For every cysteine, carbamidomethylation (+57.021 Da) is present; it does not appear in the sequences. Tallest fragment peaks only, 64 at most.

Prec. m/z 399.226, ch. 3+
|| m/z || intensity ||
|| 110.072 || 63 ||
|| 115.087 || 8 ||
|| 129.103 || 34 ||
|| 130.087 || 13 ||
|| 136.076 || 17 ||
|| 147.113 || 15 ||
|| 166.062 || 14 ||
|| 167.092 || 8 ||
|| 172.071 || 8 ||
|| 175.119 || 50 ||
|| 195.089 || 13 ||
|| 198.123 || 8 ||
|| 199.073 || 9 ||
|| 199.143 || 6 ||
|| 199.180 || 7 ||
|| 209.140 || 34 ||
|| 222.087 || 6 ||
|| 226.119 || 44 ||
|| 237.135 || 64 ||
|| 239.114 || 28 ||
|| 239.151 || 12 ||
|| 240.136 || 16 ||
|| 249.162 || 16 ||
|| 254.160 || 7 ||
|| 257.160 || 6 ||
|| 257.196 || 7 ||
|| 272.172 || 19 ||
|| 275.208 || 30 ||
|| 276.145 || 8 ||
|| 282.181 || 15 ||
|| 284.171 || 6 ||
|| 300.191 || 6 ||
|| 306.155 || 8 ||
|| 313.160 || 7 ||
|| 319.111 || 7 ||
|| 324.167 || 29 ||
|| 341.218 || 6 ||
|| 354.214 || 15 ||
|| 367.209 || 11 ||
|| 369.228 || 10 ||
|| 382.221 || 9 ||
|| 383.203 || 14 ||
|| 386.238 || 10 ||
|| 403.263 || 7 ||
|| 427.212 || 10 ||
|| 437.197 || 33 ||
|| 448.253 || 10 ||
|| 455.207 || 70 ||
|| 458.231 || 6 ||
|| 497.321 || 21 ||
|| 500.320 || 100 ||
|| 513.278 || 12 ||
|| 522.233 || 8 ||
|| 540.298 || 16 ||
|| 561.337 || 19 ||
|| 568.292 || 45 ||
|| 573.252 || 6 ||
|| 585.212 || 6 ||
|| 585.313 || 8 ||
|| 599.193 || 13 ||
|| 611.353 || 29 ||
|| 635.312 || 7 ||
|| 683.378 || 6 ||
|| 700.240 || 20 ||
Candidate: HVSMLQPQKK [0.99]
Modified residues: none; Elemental formula: C52H90N16O14S; Theoretical neutral mass: 1194.6543 Da; Protein: Ubiquitin carboxyl-terminal hydrolase 4 (USP4, Q13107); Species: Homo sapiens; Observed mass: 1194.656 Da; Residues the ladder does not order: H1-V2
Explained peaks:
* 110.07 = H immonium
* 129.10 = y1-H2O
* 130.09 = y1-NH3
* 147.11 = y1
* 198.12 = internal QP-CO
* 209.14 = a2
* 226.12 = internal QP
* 237.14 = b2
* 257.16 = internal QK
* 257.20 = y2-H2O
* 275.21 = y2
* 306.16 = b3-H2O
* 324.17 = b3
* 354.21 = internal PQK
* 386.24 = y3-NH3
* 403.26 = y3
* 427.21 = a4
* 437.20 = b4-H2O
* 455.21 = b4
* 500.32 = y4
* 540.30 = a5
* 568.29 = b5
* 611.35 = y5-NH3

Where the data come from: Sample species: Homo sapiens. Recorded for this sample: strain: HEK293T; material: cells; method: Q Exactive, data-dependent MS/MS. Peptides were generated by digestion with trypsin. Fragmentation was done with HCD.